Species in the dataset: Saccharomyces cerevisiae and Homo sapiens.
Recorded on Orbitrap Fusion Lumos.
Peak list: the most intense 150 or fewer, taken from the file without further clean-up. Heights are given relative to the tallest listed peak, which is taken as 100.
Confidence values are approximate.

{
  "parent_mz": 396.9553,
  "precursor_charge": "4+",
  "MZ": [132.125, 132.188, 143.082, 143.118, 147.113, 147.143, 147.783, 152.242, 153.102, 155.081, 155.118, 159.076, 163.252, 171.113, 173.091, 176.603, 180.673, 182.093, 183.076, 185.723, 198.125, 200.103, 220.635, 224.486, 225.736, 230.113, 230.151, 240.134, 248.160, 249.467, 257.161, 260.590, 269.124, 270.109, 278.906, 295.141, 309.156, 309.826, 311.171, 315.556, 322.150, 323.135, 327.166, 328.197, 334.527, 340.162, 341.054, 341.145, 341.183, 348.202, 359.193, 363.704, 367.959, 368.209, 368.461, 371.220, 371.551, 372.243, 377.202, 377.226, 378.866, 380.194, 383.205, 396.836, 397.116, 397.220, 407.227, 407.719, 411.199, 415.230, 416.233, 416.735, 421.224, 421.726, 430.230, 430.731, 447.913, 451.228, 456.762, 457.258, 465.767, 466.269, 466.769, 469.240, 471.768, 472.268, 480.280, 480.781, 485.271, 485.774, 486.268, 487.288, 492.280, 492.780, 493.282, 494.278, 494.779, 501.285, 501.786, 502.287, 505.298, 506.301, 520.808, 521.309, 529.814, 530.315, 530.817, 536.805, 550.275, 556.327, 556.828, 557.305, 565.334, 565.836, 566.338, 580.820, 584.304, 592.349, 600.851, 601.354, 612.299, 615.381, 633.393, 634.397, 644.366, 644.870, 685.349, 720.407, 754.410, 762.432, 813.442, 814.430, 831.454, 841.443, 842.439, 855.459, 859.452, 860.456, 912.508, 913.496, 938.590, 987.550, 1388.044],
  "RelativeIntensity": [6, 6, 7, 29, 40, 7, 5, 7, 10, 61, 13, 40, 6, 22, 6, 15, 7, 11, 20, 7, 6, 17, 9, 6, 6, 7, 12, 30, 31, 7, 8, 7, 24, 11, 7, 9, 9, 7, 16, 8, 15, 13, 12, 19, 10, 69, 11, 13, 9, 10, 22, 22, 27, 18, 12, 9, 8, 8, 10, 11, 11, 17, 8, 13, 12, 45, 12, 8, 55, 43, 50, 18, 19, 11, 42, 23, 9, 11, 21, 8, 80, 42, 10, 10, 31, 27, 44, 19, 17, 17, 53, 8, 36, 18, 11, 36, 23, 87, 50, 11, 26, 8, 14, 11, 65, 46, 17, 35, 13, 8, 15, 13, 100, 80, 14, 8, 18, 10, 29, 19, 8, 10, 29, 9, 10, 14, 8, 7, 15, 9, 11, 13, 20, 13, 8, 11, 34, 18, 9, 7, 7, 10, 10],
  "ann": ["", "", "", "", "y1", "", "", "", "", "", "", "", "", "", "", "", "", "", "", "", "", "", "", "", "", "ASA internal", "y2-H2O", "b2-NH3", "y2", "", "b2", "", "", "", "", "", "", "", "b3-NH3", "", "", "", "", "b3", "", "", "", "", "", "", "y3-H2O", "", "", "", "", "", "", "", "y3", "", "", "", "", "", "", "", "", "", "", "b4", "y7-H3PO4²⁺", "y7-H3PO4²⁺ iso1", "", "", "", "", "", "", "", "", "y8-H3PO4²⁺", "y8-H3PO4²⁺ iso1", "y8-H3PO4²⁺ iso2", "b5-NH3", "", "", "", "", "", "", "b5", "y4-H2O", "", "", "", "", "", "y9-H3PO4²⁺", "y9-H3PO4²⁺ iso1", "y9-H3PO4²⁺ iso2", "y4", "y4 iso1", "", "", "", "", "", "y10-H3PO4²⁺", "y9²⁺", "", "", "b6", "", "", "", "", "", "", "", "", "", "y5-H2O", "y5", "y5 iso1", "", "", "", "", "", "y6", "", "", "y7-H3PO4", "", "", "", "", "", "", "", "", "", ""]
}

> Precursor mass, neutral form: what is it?
Result 1583.792 Da; calc: (m/z − 1.00728) × 4.

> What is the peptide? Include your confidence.
KQASAAVS[Phospho]EKKETK
ID confidence: confident

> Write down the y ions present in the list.
y1, y2, y3, y4, y5, y6 and y9.

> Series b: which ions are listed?
b2, b3, b4, b5 and b6.